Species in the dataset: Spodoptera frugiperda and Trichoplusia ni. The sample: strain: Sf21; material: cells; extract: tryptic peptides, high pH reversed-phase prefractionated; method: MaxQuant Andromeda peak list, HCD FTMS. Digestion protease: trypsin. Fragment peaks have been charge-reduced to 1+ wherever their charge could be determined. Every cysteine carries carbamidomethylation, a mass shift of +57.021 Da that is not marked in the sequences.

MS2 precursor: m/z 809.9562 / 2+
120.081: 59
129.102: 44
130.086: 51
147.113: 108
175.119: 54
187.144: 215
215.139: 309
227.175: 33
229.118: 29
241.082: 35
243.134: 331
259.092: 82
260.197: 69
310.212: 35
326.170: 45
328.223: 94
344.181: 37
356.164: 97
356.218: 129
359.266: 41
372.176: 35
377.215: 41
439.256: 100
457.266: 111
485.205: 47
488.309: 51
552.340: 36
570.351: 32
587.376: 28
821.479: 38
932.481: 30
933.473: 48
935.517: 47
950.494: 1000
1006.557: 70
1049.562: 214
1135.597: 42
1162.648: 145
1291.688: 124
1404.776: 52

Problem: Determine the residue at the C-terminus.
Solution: Arginine [R].

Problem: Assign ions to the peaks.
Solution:
ion	m/z
y1+	175.119
y3+	377.215
y8+	950.494
y9+	1049.562
y10+	1162.648
y11+	1291.688
y12+	1404.776
b2+	215.139
b3+	328.223
b4+	457.266
b5+	570.351
y8-H2O+	932.481
y8-NH3+	933.473
b3-H2O+	310.212
b4-H2O+	439.256
b5-H2O+	552.340
a2+	187.144
int(LL)	227.175
int(LE)	243.134
int(LLE)	356.218
immonium F	120.081

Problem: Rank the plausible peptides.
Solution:
- TLLELVPSLFETTR, very strong, 99%

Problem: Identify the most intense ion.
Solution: That's y8+ at m/z 950.494, in other words the last 8 residues (PSLFETTR), charge 1+.

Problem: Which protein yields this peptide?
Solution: Atlastin (LOC118273724, A0A9R0ENG9, Spodoptera frugiperda), residues 285 to 298.